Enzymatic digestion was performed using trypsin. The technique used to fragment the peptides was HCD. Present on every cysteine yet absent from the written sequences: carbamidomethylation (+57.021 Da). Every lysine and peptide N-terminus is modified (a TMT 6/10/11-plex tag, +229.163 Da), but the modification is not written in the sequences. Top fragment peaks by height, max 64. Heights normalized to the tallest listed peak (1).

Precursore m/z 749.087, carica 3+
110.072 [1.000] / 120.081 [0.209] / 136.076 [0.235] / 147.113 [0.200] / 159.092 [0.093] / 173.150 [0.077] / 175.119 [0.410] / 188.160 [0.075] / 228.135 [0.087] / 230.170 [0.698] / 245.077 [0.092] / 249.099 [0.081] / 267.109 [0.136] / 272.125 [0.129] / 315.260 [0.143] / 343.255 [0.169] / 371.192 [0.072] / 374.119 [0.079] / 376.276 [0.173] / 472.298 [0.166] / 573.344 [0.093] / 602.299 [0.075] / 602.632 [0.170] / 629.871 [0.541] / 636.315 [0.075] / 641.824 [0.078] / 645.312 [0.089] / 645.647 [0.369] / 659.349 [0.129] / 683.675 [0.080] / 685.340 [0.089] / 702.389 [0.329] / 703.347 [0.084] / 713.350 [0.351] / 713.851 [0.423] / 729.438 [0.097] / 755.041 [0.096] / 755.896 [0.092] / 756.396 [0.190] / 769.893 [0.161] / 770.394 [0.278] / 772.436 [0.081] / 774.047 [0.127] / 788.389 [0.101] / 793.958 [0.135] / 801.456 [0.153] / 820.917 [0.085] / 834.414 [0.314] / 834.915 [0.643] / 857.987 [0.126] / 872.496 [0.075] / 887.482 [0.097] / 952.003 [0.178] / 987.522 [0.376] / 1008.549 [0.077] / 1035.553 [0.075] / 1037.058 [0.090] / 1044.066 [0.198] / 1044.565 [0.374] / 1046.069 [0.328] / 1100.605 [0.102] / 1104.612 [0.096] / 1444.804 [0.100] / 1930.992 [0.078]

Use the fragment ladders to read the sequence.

Precursor (3+) at m/z 749.087: neutral mass 2244.239 Da.

Reading from the C-terminal end, the y series starts at water plus a proton (19.018):
y1 175.119: +156.101 = R
y? 659.349: +484.230 = an unassigned stretch
y? 788.389: +129.040 = E
y? 1444.804: +656.415 = an unassigned stretch
From the last y ion to the intact peptide (MH+): 800.44 = an unassigned stretch

b ions read from the N-terminal end; the starting point is a proton (1.007):
b1 343.255: +342.248 = L/I with the terminal +229.16
b2 472.298: +129.043 = E
b3 573.344: +101.046 = T
b4 702.389: +129.045 = E
b5 801.456: +99.067 = V
b6 872.496: +71.040 = A
b7 987.522: +115.026 = D
b8 1100.605: +113.083 = L/I

Joining the ladders at b 1100.605 and y 788.389: 357.26 = K(+229.16)

Putting the steps together: LETEVADLKE[484.230]R. This is not a full sequence. L stands for leucine or isoleucine, which have the same mass.

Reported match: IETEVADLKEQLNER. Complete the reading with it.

- QLNE: calculated 484.228, observed 484.230
The whole peptide comes to 2244.237 Da, against 2244.239 measured.

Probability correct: 99%
Assigned peaks: 230.170 (tag ion); 629.871 (y8++); 175.119 (y1); 987.522 (b7); 702.389 (b4); 952.003 (y14++); 343.255 (b1); 472.298 (b2); 801.456 (b5); 315.260 (a1); 793.958 (b10++); 659.349 (y5); 857.987 (b11++); 1100.605 (b8); 788.389 (y6); 1444.804 (y10); 887.482 (y13++); 729.438 (b9++); 573.344 (b3); 772.436 (y11++); 872.496 (b6); 371.192 (internal EQL)